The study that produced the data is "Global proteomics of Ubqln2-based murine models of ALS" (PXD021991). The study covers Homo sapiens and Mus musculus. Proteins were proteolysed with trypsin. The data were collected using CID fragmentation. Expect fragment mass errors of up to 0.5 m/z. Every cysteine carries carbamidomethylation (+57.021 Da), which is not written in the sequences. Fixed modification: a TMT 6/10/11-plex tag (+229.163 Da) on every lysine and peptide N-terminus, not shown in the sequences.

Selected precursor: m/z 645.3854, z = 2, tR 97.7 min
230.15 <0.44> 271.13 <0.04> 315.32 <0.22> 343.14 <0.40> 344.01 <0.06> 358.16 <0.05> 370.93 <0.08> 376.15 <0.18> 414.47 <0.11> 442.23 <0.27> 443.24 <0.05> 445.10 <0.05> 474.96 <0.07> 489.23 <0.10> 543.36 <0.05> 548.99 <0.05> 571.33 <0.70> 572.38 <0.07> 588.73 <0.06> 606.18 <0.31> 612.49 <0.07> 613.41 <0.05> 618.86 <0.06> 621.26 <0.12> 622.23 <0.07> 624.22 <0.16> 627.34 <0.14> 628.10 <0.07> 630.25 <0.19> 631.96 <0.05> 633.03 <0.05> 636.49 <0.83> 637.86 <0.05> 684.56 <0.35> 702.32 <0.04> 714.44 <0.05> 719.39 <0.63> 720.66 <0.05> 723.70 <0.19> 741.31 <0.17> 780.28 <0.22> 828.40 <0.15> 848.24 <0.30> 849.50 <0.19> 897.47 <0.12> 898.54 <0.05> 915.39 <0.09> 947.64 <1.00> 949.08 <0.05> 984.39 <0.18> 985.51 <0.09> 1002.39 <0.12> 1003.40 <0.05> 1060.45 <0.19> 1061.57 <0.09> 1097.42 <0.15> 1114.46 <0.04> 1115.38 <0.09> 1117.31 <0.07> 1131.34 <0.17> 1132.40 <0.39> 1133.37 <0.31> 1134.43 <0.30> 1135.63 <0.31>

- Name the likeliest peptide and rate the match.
  * LVELGSSSLR (confident)

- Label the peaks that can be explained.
  271.13: y2-NH3
315.32: a1
343.14: b1
358.16: y3-NH3
442.23: b2
443.24: b2 M+1
445.10: y4-NH3
543.36: a3
571.33: b3
572.38: b3 M+1
606.18: y6
636.49: prec-H2O 2+
684.56: b4
702.32: y7-NH3
719.39: y7
741.31: b5
828.40: b6
848.24: y8
897.47: b7-H2O
898.54: b7-H2O M+1
915.39: b7
947.64: y9
984.39: b8-H2O
985.51: b8-H2O M+1
1002.39: b8
1003.40: b8 M+1
1097.42: b9-H2O
1115.38: b9

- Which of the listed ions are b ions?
  b1, b2, b3, b4, b5, b6, b7, b8 and b9.

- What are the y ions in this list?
  y6, y7, y8 and y9.